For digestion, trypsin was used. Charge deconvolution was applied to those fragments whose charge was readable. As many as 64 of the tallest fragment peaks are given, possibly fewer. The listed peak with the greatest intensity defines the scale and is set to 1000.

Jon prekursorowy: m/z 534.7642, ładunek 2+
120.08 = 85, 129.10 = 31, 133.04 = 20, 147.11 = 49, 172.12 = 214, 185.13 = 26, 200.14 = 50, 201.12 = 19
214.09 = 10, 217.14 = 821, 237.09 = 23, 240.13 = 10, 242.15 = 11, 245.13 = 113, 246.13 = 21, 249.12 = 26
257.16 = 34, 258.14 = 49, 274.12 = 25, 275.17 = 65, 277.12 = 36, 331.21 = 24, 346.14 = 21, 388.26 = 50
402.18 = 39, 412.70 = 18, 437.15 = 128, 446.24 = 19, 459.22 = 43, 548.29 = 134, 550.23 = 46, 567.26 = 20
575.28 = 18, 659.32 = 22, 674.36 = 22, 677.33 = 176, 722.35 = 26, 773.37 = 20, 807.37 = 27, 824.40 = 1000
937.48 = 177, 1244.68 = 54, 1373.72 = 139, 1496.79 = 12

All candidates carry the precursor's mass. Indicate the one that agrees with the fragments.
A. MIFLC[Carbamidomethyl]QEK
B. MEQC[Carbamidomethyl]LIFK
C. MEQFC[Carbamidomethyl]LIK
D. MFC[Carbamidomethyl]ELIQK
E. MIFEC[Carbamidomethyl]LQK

E; MIFEC[Carbamidomethyl]LQK. The b and y ion matches total 6 for A, 2 for B, 2 for C, 4 for D and 9 for E.

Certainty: secure, 99%
Explained peaks: 120.08 imm F | 129.10 y1-H2O | 133.04 imm C(cam) | 147.11 y1 | 217.14 a2 | 242.15 int. LQ | 245.13 b2 | 249.12 int. FE-CO | 257.16 y2-H2O | 258.14 y2-NH3 | 274.12 int. C[Carbamidomethyl]L | 275.17 y2 | 277.12 int. FE | 388.26 y3 | 402.18 int. C[Carbamidomethyl]LQ | 412.70 y6 2+ | 437.15 int. FEC[Carbamidomethyl] | 548.29 y4 | 550.23 int. IFEC[Carbamidomethyl] | 659.32 y5-H2O | 677.33 y5 | 807.37 y6-NH3 | 824.40 y6 | 937.48 y7